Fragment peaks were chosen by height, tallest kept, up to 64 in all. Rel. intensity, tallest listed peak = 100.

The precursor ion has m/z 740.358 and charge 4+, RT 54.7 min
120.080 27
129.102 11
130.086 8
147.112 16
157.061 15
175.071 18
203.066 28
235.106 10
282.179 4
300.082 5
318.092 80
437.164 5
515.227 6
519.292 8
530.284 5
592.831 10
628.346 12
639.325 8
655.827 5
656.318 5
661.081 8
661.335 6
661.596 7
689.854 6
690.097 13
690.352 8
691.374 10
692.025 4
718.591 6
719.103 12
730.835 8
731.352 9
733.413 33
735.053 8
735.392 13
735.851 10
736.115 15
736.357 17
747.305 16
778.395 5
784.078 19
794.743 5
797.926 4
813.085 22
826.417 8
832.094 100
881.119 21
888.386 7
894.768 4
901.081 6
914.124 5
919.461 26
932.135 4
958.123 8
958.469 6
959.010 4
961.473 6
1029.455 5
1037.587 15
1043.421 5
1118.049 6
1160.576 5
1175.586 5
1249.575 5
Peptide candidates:
- SDDFGSFMRPHSEPLAFPARPGGAGNIK: good, 90%
Formula: C131H196N38O39S | Monoisotopic mass: 2957.4243 Da | Explained intensity: 67% | From protein: Heat shock protein beta-7 (HSPB7, Q9UBY9) | Position in protein: 49-76 | Neutral mass: 2957.403 Da
Fragment matches:
832.09,y24^3
318.09,b3
733.41,y15^2
203.07,b2
120.08,immonium F
919.46,y26^3
813.09,y23^3
881.12,y25^3
784.08,y22^3
175.07,a2
147.11,y1
747.31,b13^2
1037.59,y11
735.39,y21^3 13C
628.35,y13^2
129.10,y1-H2O
592.83,y12^2
235.11,internal SF
735.85,prec-H2O^4
691.37,y20^3
735.05,y21^3
519.29,y11^2
130.09,y1-NH3
1043.42,b9
300.08,b3-H2O
282.18,internal PLA

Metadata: Material from Homo sapiens was analysed. Frag. method: HCD.